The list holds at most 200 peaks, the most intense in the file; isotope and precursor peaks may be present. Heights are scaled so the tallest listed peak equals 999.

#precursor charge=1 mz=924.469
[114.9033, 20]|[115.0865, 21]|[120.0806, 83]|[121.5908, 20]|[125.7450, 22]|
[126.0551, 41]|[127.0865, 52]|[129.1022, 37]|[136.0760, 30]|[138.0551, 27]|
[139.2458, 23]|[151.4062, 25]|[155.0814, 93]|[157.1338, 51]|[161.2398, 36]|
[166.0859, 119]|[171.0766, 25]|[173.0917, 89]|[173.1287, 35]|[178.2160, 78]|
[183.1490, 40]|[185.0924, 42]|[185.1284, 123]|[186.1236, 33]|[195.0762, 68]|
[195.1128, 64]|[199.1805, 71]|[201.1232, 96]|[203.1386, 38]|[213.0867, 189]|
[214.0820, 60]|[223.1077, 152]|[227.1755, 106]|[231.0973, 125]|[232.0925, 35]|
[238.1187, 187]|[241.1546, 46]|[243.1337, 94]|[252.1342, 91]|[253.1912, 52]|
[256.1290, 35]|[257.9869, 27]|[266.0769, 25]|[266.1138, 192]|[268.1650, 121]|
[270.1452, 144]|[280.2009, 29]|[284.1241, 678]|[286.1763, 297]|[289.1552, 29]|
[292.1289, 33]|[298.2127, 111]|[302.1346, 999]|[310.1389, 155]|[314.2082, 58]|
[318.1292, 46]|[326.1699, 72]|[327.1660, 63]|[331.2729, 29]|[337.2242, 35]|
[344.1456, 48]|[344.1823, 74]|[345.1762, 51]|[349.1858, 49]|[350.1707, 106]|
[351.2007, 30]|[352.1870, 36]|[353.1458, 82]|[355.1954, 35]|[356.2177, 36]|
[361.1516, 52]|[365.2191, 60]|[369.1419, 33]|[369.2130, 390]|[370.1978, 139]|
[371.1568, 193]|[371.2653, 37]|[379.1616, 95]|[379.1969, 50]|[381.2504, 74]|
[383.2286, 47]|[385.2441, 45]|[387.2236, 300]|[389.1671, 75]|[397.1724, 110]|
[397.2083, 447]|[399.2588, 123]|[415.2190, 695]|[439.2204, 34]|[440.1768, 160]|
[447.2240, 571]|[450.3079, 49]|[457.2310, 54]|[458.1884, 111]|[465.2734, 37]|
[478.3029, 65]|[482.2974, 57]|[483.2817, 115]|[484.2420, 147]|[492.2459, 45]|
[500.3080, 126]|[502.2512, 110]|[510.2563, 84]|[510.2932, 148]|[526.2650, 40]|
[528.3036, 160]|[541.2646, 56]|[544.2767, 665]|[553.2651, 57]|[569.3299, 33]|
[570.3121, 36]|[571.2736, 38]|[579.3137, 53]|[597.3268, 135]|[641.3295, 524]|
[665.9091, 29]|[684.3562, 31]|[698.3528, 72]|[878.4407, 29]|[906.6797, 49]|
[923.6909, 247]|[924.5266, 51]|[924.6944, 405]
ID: ETALLSSGF - confident
Mods: none
Molecular formula: C41H65N9O15
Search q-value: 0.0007
Residues whose order the peaks leave open: E1-T2
Annotated peaks: imm. F at 120.08 | y1 at 166.09 | internal SSG-18 at 214.08 | y2 at 223.11 | b2 at 231.10 | internal SSG at 232.09 | internal TAL-18 at 268.17 | internal TAL at 286.18 | y3-18 at 292.13 | internal ALL at 298.21 | b3 at 302.13 | y3 at 310.14 | internal LLS at 314.21 | internal LSSG at 345.18 | y4-18 at 379.16 | internal ALLS at 385.24 | a4 at 387.22 | y4 at 397.17 | b4-18 at 397.21 | internal TALL at 399.26 | b4 at 415.22 | y5-18 at 492.25 | a5 at 500.31 | y5 at 510.26 | b5-18 at 510.29 | b5 at 528.30 | b6-18 at 597.33 | b7-18 at 684.36

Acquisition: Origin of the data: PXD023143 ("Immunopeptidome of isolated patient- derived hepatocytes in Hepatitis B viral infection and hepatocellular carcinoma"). The biological material was derived from Homo sapiens. Experimental condition: extract: HLA-I bound peptides (immunoprecipitation). The peptides were measured without protease digestion. Acquisition: HCD on Orbitrap Fusion Lumos.